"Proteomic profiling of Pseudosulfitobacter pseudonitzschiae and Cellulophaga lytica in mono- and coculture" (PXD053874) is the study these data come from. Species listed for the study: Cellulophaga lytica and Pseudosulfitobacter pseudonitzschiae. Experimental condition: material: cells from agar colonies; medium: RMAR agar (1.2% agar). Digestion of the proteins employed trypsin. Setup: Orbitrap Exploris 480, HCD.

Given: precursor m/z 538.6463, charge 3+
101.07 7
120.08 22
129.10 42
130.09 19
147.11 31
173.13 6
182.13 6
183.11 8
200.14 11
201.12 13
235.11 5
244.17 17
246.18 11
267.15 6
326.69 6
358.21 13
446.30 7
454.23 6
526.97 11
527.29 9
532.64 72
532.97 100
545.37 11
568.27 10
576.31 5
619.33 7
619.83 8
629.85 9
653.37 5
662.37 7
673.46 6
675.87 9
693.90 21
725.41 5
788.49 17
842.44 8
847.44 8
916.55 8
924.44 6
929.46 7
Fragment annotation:
- a1+, 101.07
- y1-H2O+, 129.10
- y1-NH3+, 130.09
- y1+, 147.11
- internal SI-CO, 173.13
- internal SI-H2O, 183.11
- a2+, 200.14
- internal SI, 201.12
- y2+, 246.18
- y4+, 446.30
- b4-NH3+, 454.23
- p-H2O+++, 532.64
- p-NH3+++, 532.97
- y5+, 545.37
- b5-NH3+, 568.27
- b10-NH3++, 576.31
- b11-H2O++, 619.33
- b11-NH3++, 619.83
- y11++, 629.85
- y6+, 673.46
- b12-H2O++, 675.87
- y12++, 693.90
- b13-H2O++, 725.41
- y7+, 788.49
- y8+, 916.55
- b8-NH3+, 924.44
Best match: QVKDNLQDKVSIVK [very strong, 99%]
Protein: Thioredoxin (Celly_3187, F0REI9); Location: 35-48; Order taken from the database: Q1-V2, D4-L6, S11-I12